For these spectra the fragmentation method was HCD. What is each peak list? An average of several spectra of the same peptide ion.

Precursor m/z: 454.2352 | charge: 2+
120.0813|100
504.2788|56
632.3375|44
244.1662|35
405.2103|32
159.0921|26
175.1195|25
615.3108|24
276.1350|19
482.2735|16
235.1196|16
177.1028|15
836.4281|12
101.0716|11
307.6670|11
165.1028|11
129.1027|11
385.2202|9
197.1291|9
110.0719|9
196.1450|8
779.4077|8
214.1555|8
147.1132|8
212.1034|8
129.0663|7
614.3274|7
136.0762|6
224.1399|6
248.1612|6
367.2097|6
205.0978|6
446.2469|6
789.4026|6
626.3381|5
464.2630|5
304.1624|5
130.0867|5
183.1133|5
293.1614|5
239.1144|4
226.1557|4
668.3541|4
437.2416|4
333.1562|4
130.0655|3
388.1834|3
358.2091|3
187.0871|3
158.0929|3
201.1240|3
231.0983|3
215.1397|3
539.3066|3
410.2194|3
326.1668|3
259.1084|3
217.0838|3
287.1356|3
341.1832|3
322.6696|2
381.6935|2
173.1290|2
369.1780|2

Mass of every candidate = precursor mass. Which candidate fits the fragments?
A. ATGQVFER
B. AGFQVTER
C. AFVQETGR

(B)

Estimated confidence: confident, 99%
Labelled peaks: [(101.0716, "a2"), (120.0813, "imm. F"), (129.0663, "b2"), (158.0929, "y1-NH3"), (173.1290, "internal VT-CO"), (175.1195, "y1"), (177.1028, "internal GF-CO"), (183.1133, "internal VT-H2O"), (201.1240, "internal VT"), (205.0978, "internal GF"), (231.0983, "internal TE"), (276.1350, "b3"), (287.1356, "y2-NH3"), (304.1624, "y2"), (307.6670, "y5-H2O²⁺"), (333.1562, "internal GFQ"), (381.6935, "y6-NH3²⁺"), (388.1834, "y3-NH3"), (405.2103, "y3"), (504.2788, "y4"), (614.3274, "y5-H2O"), (615.3108, "y5-NH3"), (632.3375, "y5"), (779.4077, "y6"), (836.4281, "y7")]